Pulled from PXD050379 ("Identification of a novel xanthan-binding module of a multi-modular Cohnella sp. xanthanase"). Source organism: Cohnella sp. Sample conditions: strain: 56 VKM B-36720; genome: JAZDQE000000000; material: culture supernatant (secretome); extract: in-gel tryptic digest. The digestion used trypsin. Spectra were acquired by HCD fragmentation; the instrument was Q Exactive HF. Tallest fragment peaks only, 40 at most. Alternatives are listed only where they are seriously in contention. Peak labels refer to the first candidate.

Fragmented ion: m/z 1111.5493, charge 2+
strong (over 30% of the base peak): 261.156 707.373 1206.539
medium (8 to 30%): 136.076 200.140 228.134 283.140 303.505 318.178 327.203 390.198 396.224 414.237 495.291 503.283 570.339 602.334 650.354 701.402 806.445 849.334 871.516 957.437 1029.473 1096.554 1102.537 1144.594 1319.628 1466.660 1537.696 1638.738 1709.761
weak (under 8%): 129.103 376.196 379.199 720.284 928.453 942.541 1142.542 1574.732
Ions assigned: 200.140 = a2 | 228.134 = b2 | 327.203 = b3 | 376.196 = y3 | 396.224 = b4-H2O | 414.237 = b4 | 495.291 = b5-H2O | 720.284 = y6 | 849.334 = y7 | 1102.537 = parent-H2O++ | 1206.539 = y10 | 1319.628 = y11 | 1466.660 = y12 | 1537.696 = y13 | 1638.738 = y14 | 1709.761 = y15
Top hit: QVVSVATAM(+15.99)IPFLENDDSNR, 0.98
Modifications: oxidation on M9; Chemical formula: C94H152N26O34S; Mass error: +7.0 ppm; Observed mass: 2221.084 Da; Order taken from the database: Q1-V2, P11-L13, N15-D17, S18-R20